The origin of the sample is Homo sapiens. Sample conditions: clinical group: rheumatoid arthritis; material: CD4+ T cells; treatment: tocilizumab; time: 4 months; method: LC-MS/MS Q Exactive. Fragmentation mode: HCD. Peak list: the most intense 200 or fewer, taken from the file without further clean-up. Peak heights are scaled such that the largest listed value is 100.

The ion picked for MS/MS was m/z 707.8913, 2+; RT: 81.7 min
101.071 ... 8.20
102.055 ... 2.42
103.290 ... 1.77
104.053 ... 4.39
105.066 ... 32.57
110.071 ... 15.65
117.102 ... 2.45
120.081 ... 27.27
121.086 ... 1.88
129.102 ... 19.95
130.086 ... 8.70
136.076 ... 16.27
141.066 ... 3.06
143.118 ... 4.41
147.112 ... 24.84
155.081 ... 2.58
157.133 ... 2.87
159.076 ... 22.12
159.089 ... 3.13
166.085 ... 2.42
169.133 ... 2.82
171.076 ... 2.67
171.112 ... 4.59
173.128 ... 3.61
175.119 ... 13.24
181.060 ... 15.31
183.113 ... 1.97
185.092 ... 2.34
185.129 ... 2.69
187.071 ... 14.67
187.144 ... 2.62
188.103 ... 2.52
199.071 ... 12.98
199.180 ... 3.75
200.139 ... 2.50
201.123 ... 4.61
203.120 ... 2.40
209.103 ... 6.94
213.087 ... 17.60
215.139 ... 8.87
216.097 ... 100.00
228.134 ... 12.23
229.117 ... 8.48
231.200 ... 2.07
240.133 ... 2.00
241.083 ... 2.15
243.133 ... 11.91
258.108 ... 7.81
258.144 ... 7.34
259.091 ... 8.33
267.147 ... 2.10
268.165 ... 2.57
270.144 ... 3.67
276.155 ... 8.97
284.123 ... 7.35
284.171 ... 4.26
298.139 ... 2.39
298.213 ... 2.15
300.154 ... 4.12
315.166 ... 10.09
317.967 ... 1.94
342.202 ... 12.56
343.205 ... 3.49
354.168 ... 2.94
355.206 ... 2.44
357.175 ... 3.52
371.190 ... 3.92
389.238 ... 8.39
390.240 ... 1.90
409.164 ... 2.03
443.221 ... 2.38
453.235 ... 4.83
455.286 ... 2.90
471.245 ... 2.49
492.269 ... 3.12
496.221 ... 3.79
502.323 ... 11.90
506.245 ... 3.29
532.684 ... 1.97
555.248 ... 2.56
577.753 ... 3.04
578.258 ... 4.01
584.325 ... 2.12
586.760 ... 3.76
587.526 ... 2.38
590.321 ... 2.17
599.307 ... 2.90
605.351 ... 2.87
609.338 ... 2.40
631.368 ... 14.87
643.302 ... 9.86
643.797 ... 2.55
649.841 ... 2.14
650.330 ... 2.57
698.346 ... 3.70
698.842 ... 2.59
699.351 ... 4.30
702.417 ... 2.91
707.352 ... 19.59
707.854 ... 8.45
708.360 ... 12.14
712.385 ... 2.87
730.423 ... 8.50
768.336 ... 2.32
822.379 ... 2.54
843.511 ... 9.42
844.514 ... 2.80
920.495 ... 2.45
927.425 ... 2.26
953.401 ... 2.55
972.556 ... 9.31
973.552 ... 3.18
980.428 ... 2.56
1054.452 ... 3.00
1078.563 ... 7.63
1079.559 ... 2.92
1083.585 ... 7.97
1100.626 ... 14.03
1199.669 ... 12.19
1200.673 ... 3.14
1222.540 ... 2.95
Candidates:
1) SQVQELVELIEK: 99%
Modified residues: none
Chemical formula: C62H107N15O22
Source protein: GTPase IMAP family member 7 (GIMAP7, Q8NHV1)
Species: Homo sapiens
Measured neutral mass: 1413.768 Da
Peaks accounted for: 147.112 is y1, 276.155 is y2, 389.238 is y3, 502.323 is y4, 631.368 is y5, 730.423 is y6, 843.511 is y7, 972.556 is y8, 1100.626 is y9, 1199.669 is y10, 216.097 is b2, 315.166 is b3, 443.221 is b4, 129.102 is y1-H2O, 130.086 is y1-NH3, 258.144 is y2-H2O, 1083.585 is y9-NH3, 199.071 is b2-NH3, 298.139 is b3-NH3, 188.103 is a2, 342.202 is ELV internal, 357.175 is VQE internal, 371.190 is QEL internal, 455.286 is LVEL internal, 471.245 is ELVE internal, 101.071 is imm Q, 102.055 is imm E, 343.205 is ELV internal 13C, 390.240 is y3 13C, 844.514 is y7 13C, 973.552 is y8 13C, 1200.673 is y10 13C